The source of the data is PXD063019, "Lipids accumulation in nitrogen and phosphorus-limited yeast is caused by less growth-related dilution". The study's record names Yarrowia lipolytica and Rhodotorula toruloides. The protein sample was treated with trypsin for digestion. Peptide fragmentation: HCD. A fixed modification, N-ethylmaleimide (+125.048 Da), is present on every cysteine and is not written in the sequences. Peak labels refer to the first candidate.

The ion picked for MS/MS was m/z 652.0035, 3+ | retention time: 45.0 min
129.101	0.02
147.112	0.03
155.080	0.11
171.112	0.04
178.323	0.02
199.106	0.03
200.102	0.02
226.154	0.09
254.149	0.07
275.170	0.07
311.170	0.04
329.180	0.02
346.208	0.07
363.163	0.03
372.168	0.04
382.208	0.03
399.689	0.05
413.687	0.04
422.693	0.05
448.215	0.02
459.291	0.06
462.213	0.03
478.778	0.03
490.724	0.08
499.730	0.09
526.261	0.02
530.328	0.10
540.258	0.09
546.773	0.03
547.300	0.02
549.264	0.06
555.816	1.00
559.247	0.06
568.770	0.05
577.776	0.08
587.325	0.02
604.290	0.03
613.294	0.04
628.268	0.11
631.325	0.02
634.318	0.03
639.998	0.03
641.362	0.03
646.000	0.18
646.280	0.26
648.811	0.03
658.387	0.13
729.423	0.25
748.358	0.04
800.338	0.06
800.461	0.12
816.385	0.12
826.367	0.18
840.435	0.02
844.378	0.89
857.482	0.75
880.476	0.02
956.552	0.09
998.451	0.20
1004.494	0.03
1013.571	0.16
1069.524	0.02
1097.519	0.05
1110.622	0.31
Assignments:
ion	m/z
y1 +K	147.11
y3 +GA	275.17
y4 +A	346.21
y5 +L	459.29
y6 +A	530.33
y7 +Q	658.39
y8 +A	729.42
y9 +A	800.46
y10 +G	857.48
y11 +V	956.55
y11^2	478.78
y12 +G	1013.57
y13 +P	1110.62
y13^2	555.82
b5	559.25
b6 +S	646.28
b7^2 +P	372.17
b8 +T	844.38
b8^2	422.69
b10 +PG	998.45
b10^2	499.73
b11 +V	1097.52
b11^2	549.26
b12^2 +G	577.78
b13^2 +A	613.29
b14^2 +A	648.81
b16^2 +QA	748.36
y1-18	129.10
y4-17	329.18
y7-17	641.36
y13-17^2	547.30
b6-18	628.27
b7-18^2	363.16
b8-18	826.37
b8-18^2	413.69
b9-18^2	462.21
b10-18^2	490.72
b11-18^2	540.26
b12-18^2	568.77
b13-18^2	604.29
a8	816.39
a11	1069.52
p-18^3	646.00
PG internal	155.08
PT-28 internal	171.11
PT internal	199.11
AQ internal	200.10
PGV internal	254.15
PGVG internal	311.17
PGVGA internal	382.21
Peptide call: ERDSASPTPGVGAAQALAGAK
Confidence in the match: almost certain, 99%
PTMs: none | Intensity explained: 93% | Bond coverage: 15 of 20 | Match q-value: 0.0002 | Protein match: GDA1/CD39 (Nucleoside phosphatase) family-domain containing protein (FGENESH: predicted gene_1.534, A0A0K3C765) | Location: 832-852 | Taxon: Rhodotorula toruloides | Observed mass: 1952.989 Da